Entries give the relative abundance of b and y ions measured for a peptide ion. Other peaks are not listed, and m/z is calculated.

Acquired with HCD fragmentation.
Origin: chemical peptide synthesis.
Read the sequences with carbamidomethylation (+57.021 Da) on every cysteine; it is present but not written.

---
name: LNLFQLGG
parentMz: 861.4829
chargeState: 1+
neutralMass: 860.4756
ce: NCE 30
MZ: [133.061,228.134,246.145,341.218,374.203,488.287,521.272,616.345,729.429,786.451]
RelativeIntensity: [130,999,40,859,110,140,30,220,110,10]
annotation: ["y2","b2","y3","b3","y4","b4","y5","b5","b6","b7"]

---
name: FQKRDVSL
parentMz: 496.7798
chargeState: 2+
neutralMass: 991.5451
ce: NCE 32
MZ: [132.102,219.134,276.134,338.182,359.216,387.716,423.246,431.233,560.330,589.330,675.357,717.425,774.426,845.484,861.458]
RelativeIntensity: [240,380,210,240,20,190,170,200,50,210,280,999,230,220,110]
annotation: ["y1","y2","b2","b5^2","y6^2","b6^2","y7^2","b7^2","b4","y5","b5","y6","b6","y7","b7"]

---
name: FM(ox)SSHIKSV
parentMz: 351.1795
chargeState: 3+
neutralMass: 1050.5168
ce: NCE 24
MZ: [118.086,205.118,292.182,295.111,303.621,333.213,335.698,379.214,424.210,446.297,452.731,467.726,583.356,606.234,670.388,719.318,757.420]
RelativeIntensity: [120,220,170,120,80,180,90,789,120,180,999,100,80,80,60,70,40]
annotation: ["y1","y2","y5^2","b2","b5^2","y3","y6^2","y7^2","b7^2","y4","y8^2","b8^2","y5","b5","y6","b6","y7"]

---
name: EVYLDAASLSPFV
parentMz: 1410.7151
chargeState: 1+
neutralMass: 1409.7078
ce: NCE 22
MZ: [362.207,392.182,449.239,505.266,620.293,691.330,720.393,762.367,791.430,849.399,962.483,1019.541,1049.515,1182.604,1293.636]
RelativeIntensity: [110,20,100,20,40,110,70,400,30,300,300,20,999,20,30]
annotation: ["y3","b3","y4","b4","b5","b6","y7","b7","y8","b8","b9","y10","b10","y11","b12"]

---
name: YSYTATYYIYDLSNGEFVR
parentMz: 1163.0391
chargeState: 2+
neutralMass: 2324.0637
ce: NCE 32
MZ: [175.119,251.103,274.187,414.166,421.256,515.214,586.251,607.320,687.298,721.363,808.395,850.362,921.479,1013.425,1036.506,1126.509,1199.569,1312.653,1475.717,1638.780,1739.828,1810.865]
RelativeIntensity: [170,140,30,60,140,90,60,150,100,160,450,80,599,20,509,20,999,689,669,180,120,60]
annotation: ["y1","b2","y2","b3","y3","b4","b5","y5","b6","y6","y7","b7","y8","b8","y9","b9","y10","y11","y12","y13","y14","y15"]

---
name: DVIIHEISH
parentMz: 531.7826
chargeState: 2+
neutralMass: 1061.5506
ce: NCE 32
MZ: [156.077,215.103,243.109,311.651,328.187,356.193,368.193,424.735,441.271,474.269,485.235,578.330,622.294,707.372,735.378,820.456,848.462,907.488]
RelativeIntensity: [599,859,290,529,609,250,380,519,60,90,380,110,999,180,609,80,280,70]
annotation: ["y1","b2","y2","y5^2","b3","y3","y6^2","y7^2","b4","y8^2","y4","b5","y5","b6","y6","b7","y7","b8"]

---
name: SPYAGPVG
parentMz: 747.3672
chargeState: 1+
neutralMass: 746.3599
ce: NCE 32
MZ: [175.108,185.092,272.160,329.182,348.155,400.219,419.193,476.214,563.282,573.267,660.335,672.335]
RelativeIntensity: [60,360,999,669,969,230,699,559,70,90,140,210]
annotation: ["y2","b2","y3","y4","b3","y5","b4","b5","y6","b6","y7","b7"]

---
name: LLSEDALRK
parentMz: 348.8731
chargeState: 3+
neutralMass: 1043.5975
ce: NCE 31
MZ: [147.113,227.175,244.171,301.685,303.214,366.206,409.722,416.298,466.264,487.335,602.362,731.405,818.437]
RelativeIntensity: [230,80,100,70,130,90,529,200,90,390,999,310,490]
annotation: ["y1","b2","y4^2","y5^2","y2","y6^2","y7^2","y3","y8^2","y4","y5","y6","y7"]

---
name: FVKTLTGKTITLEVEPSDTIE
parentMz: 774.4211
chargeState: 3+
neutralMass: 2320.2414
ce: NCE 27
MZ: [148.060,247.144,261.145,362.192,375.239,476.287,545.337,589.371,595.861,652.403,661.304,690.419,716.924,766.458,790.346,830.980,875.535,879.506,923.022,980.536,1031.059,1087.601,1089.667,1303.798,1432.841,1531.909,1660.952]
RelativeIntensity: [380,50,330,30,30,40,30,60,40,60,220,90,260,290,40,999,40,50,70,300,509,30,50,60,40,70,170]
annotation: ["y1","b2","y2","y3","b3","b4","b10^2","b5","b11^2","b12^2","y6","b6","b13^2","b14^2","y7","b15^2","b8","b16^2","b17^2","b18^2","b19^2","b20^2","b10","b12","b13","b14","b15"]

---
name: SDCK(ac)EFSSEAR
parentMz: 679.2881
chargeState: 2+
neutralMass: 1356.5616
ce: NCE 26
MZ: [175.119,203.066,246.156,363.097,375.199,462.231,498.243,533.202,549.263,578.259,635.772,662.245,696.331,809.313,825.374,896.345,995.479,1155.510]
RelativeIntensity: [70,50,210,160,80,270,50,140,629,879,60,230,909,80,999,30,500,100]
annotation: ["y1","b2","y2","b3","y3","y4","y8^2","b4","y5","y9^2","y10^2","b5","y6","b6","y7","b7","y8","y9"]